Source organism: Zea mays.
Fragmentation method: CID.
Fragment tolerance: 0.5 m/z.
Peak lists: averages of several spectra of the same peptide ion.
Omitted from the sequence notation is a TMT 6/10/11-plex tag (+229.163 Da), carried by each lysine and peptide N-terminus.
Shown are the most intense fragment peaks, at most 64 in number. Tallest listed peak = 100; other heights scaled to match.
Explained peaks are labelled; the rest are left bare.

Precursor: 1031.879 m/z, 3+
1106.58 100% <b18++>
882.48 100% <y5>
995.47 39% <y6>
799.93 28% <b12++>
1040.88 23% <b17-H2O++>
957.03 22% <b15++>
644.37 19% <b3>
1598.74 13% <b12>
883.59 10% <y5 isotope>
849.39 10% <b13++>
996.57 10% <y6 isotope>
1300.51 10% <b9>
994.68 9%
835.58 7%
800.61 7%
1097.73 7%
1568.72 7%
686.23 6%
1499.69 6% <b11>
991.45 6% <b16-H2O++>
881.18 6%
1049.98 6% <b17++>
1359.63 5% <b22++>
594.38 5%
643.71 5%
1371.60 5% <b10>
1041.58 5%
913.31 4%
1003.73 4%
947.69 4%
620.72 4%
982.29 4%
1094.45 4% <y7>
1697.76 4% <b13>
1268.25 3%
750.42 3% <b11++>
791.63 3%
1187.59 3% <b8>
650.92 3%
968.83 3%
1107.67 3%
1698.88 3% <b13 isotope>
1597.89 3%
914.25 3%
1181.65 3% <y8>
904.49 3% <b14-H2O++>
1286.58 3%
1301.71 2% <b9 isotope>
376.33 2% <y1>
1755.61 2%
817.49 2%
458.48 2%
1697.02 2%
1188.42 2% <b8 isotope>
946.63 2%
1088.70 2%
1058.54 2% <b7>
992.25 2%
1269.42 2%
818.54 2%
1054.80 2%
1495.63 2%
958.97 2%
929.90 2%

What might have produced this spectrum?
DIWPSTEEIAQVVQSSVLPDM(ox)FK (prob. 99%)

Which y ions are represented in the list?
y1, y5, y6, y7 and y8.